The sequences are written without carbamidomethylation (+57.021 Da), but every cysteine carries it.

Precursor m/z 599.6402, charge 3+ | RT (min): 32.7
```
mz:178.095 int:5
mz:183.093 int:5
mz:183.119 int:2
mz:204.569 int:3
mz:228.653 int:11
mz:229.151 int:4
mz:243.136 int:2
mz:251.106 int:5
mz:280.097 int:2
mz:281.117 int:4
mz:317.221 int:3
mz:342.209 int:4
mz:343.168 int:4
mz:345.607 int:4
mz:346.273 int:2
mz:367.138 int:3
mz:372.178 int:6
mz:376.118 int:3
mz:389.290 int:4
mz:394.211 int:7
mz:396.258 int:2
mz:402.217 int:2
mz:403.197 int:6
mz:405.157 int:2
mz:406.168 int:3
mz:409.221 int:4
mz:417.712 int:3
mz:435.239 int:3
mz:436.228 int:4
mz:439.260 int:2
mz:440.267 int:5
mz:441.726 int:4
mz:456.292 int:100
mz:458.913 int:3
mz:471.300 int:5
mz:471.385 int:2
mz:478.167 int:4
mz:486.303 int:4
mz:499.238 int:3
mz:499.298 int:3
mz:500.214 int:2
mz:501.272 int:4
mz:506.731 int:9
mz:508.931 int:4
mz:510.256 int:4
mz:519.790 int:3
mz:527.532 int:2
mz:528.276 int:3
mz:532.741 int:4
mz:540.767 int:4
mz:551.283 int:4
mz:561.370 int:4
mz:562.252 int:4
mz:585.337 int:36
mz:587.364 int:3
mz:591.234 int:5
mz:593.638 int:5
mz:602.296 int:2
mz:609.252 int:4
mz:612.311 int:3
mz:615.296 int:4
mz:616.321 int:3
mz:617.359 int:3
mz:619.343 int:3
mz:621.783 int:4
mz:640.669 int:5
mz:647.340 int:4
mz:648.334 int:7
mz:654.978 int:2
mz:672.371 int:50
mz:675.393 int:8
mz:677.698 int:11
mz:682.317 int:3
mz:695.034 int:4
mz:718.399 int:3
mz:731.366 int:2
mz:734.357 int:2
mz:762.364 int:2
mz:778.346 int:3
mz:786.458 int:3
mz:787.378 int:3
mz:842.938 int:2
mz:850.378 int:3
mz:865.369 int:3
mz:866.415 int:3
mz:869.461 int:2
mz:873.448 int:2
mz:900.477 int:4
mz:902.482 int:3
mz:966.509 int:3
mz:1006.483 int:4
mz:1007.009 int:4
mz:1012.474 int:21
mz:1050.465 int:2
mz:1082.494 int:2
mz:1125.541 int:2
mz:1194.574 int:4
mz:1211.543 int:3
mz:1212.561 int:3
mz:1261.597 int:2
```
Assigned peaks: 228.653 [y4++], 342.209 [y3-NH3+], 372.178 [int. LEE], 439.260 [y4-NH3+], 456.292 [y4+], 501.272 [b4-NH3+], 506.731 [b8++], 585.337 [y5+], 593.638 [p-H2O+++], 619.343 [a5+], 647.340 [b5+], 672.371 [y6+], 900.477 [y8+], 1012.474 [b8+], 1125.541 [b9+], 1194.574 [b10-H2O+], 1212.561 [b10+], 1261.597 [y11-H2O+]
Assignment: FKLEESYDLSEPLAR
Match probability: 0.90
Not ruled out: none found
Chemical formula: C81H125N19O27 | Precursor error: -0.3 ppm | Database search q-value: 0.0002 | Observed mass: 1795.899 Da | Order not fixed by the main ion series: F1-E5, S6-Y7, P12-R15

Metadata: Sample: Ovis aries. Protein cleavage by trypsin. Source instrument: timsTOF Pro.